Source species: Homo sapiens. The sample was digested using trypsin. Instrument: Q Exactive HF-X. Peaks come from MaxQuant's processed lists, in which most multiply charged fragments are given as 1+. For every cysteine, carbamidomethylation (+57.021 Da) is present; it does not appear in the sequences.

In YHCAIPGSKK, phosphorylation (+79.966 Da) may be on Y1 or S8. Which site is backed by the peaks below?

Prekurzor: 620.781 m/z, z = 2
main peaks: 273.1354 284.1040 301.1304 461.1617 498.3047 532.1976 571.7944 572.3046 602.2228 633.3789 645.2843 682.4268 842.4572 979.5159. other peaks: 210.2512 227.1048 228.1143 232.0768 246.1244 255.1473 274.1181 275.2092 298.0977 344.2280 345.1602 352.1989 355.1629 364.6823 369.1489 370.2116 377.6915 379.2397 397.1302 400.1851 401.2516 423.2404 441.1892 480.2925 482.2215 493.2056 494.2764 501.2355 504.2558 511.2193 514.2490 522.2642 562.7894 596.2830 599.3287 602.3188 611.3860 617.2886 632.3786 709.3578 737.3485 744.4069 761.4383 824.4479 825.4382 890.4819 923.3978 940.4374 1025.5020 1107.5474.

For b2 at 301.1304, b3 at 461.1617 and b5 at 645.2843, S8 gives a match and placement on Y1 gives none. The location is S8: YHCAIPGS[Phospho]KK.

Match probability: 99%
Peak annotations: 275.2092 -> y2 +KK, 596.2830 -> y5 +PGS[Phospho], 940.4374 -> y8 +CAI, 301.1304 -> b2 +YH, 461.1617 -> b3 +C, 532.1976 -> b4 +A, 645.2843 -> b5 +I, 400.1851 -> b7++ +PG, 344.2280 -> y3-H3PO4, 401.2516 -> y4-H3PO4, 498.3047 -> y5-H3PO4, 611.3860 -> y6-H3PO4, 682.4268 -> y7-H3PO4, 842.4572 -> y8-H3PO4, 979.5159 -> y9-H3PO4, 273.1354 -> a2, 617.2886 -> a5, 571.7944 -> p-H3PO4++, 232.0768 -> int. CA, 298.0977 -> int. HC, 345.1602 -> int. CAI, 482.2215 -> int. HCAI